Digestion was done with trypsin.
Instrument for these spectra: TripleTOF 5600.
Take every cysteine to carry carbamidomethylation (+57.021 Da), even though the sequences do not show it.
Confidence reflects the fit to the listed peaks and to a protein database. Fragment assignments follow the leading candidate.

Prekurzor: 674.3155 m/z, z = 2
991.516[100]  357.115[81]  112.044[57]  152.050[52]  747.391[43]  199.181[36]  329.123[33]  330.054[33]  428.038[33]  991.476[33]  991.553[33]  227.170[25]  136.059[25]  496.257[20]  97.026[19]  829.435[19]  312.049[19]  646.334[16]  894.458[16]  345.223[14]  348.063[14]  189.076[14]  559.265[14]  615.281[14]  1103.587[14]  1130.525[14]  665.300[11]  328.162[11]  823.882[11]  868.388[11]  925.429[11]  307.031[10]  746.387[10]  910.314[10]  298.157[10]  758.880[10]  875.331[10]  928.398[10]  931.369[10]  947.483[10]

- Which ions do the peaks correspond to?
  a_2: 329.123
y_3: 345.223
b_2: 357.115
y_8²⁺: 496.257
y_5: 646.334
parent-H2O²⁺: 665.300
y_6: 747.391
y_7: 894.458
y_8: 991.516

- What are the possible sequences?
  LY(ph)PFTWDAVR, 99%

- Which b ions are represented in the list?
  b2.

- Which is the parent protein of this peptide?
  Maltose/maltodextrin-binding periplasmic protein (malE, P0AEY0), residues 115 to 124.

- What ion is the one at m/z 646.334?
  That peak, m/z 646.334, is y_5: the last 5 residues (WDAVR), charge 1+.

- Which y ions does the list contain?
  y3, y5, y6, y7 and y8.